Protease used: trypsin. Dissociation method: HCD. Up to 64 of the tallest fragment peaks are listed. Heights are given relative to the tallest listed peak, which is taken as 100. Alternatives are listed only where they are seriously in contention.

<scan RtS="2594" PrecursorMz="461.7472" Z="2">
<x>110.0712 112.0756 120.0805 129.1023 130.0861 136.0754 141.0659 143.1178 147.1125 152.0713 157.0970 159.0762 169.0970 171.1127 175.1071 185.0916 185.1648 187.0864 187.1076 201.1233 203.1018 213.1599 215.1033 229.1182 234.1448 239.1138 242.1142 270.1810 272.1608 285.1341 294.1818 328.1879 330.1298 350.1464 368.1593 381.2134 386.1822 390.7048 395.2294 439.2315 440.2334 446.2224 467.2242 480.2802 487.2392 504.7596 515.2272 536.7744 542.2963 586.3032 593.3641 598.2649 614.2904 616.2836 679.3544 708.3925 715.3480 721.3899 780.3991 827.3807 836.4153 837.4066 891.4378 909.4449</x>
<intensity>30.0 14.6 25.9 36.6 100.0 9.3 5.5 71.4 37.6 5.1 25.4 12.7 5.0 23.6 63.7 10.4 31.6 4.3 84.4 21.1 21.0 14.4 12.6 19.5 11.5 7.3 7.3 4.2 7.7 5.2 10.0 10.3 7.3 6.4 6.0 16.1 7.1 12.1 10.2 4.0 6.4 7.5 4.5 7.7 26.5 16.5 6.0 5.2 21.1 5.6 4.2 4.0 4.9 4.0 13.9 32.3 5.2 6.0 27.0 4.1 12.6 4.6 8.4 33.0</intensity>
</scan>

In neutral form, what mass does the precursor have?
921.480 Da, calculated as (m/z − 1.00728) × 2.

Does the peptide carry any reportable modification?
None.

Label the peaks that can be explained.
y1: 147.1125
y2: 234.1448
y3: 381.2134
y4: 480.2802
y5: 593.3641
y6: 708.3925
b2: 215.1033
b3: 330.1298
y1-H2O: 129.1023
y1-NH3: 130.0861
y7-H2O++: 395.2294
a2: 187.1076
VDI internal: 328.1879
immonium F: 120.0805

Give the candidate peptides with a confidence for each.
{"DVDIVFSK": "firm"}

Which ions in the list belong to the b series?
b2 and b3.

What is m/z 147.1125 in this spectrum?
m/z 147.1125 corresponds to y1, i.e. the last residue (K), charge 1+.

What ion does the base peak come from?
The peak at m/z 130.0861 is y1-NH3: the last residue (K), charge 1+ after loss of ammonia.